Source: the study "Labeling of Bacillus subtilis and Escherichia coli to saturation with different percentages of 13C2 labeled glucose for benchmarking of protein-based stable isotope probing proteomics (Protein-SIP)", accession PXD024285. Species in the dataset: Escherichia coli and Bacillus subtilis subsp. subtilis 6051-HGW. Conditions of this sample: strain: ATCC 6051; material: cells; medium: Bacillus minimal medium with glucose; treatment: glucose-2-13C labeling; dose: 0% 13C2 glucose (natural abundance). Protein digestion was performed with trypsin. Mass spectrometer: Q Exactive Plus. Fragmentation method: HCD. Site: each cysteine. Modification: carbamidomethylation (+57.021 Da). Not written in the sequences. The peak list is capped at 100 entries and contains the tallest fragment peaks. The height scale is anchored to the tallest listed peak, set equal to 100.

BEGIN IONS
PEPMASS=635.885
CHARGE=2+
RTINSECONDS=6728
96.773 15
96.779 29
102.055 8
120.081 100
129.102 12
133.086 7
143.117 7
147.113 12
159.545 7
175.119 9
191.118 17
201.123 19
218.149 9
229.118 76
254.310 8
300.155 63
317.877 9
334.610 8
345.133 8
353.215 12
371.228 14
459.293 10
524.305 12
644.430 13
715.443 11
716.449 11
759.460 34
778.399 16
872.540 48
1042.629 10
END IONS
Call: LDAVLDILSIAK
Confidence in the match: 50%
Next best: LDAVLDIISIAK [50%]
Measured neutral mass: 1269.755 Da
Matched peaks (first sequence):
y1-18: 129.102
y1: 147.113
a2: 201.123
y2: 218.149
b2: 229.118
b3: 300.155
y7-18^2: 371.228
y6: 644.430
y7: 759.460
y8: 872.540